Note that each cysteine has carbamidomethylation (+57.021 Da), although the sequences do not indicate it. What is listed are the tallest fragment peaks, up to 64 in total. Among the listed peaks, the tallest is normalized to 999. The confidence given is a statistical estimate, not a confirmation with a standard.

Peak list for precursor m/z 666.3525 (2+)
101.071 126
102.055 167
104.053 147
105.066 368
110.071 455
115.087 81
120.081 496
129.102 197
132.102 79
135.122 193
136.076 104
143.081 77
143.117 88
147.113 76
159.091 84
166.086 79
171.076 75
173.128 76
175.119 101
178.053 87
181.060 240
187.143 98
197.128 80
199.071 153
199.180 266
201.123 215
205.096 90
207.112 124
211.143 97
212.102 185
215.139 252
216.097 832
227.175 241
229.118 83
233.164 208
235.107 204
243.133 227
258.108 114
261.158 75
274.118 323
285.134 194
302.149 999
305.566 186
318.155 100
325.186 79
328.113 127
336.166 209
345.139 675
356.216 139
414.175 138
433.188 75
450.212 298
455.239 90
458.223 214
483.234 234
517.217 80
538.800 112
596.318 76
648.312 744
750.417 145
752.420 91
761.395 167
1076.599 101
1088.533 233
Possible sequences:
- SQEILIPTHFF (very high)
Chemical formula: C64H94N14O17 | Theoretical neutral mass: 1330.6921 Da | Error: -1.3 ppm | Source protein: Ectonucleotide pyrophosphatase/phosphodiesterase family member 1 (Enpp1, P06802) | Protein positions: 803-813 | Taxon: Mus musculus | Precursor neutral mass: 1330.690 Da | Specificity: one end was not made by the enzyme
Annotated peaks:
  166.09 y1
  450.21 y3
  648.31 y5
  761.40 y6
  216.10 b2
  345.14 b3
  458.22 b4
  199.07 b2-NH3
  328.11 b3-NH3
  318.16 PTH-H2O internal
  336.17 PTH internal
  356.22 EIL internal
  483.23 PTHF internal
  101.07 imm Q
  102.06 imm E
  110.07 imm H
  120.08 imm F

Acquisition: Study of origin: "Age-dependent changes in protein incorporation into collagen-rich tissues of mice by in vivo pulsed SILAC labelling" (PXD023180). The specimen is from Mus musculus. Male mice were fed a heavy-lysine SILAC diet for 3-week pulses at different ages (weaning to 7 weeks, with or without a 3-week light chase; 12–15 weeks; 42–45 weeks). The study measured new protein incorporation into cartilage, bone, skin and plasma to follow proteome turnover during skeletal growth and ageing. Sample conditions: treatment: pulsed SILAC heavy lysine diet. enzyme=trypsin. The spectra were recorded with HCD fragmentation.